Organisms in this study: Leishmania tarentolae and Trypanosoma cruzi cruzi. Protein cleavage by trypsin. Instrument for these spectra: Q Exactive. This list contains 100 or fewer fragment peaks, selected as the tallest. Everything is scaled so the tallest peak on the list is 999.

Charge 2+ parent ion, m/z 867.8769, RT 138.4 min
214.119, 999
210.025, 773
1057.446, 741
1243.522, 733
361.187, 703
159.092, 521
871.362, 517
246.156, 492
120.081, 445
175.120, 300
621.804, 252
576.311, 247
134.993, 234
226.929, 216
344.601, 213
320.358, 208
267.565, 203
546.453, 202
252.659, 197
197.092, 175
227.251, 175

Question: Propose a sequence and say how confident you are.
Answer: VNFMWWYEMSDAR
How sure: 0.99

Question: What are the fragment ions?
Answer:
m/z 120.081: Imm-F
m/z 159.092: Imm-W
m/z 175.120: y1
m/z 197.092: b2-NH3
m/z 214.119: b2
m/z 246.156: y2
m/z 361.187: b3
m/z 871.362: y7
m/z 1057.446: y8
m/z 1243.522: y9

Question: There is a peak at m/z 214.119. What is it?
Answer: You are looking at b2 at m/z 214.119, which corresponds to the first 2 residues (VN), charge 1+.

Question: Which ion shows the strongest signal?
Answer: m/z 214.119 is b2: the first 2 residues (VN), charge 1+.